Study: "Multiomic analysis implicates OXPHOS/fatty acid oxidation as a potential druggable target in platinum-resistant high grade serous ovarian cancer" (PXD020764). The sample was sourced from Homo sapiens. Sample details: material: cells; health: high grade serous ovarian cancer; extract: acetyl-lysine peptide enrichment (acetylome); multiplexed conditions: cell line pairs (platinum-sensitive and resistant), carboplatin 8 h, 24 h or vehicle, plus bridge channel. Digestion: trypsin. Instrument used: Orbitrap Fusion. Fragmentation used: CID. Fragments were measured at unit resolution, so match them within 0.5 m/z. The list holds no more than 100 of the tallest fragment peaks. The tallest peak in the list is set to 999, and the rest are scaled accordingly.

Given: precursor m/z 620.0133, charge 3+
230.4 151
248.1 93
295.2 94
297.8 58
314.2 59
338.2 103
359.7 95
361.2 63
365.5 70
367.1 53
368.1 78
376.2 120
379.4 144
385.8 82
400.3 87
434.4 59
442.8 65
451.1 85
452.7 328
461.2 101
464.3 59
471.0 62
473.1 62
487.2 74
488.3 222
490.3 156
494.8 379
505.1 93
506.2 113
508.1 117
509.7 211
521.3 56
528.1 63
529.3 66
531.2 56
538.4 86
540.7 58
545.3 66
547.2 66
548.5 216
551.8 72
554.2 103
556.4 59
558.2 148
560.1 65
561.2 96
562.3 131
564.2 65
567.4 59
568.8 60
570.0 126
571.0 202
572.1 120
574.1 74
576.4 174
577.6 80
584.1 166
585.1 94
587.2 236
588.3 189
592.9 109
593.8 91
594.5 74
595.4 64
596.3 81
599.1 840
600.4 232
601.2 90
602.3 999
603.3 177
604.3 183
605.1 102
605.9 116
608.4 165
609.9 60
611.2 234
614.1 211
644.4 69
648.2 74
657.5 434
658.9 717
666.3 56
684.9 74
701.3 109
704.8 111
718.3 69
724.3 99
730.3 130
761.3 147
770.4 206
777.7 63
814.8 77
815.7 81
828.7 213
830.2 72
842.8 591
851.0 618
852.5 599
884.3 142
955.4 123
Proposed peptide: [TMT6plex]-GISIK[Acetyl]LQEEERER [near certain, 99%]
Formula: C76[13C]4H137N22[15N]O27
Monoisotopic mass: 1857.0159 Da
Mass error: +1.2 ppm
Explained intensity: 14%
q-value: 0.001
Precursor neutral mass: 1857.018 Da
Order taken from the database: G1-I2, S3-I4, Q7-E8, E9-E12
Marked peaks: 385.8 [b5++] | 400.3 [b2] | 488.3 [y7++] | 571.0 [b8++] | 600.4 [b4] | 601.2 [b4 13C] | 614.1 [prec-H2O+++] | 701.3 [y5-NH3] | 718.3 [y5] | 770.4 [b5] | 842.8 [b12++]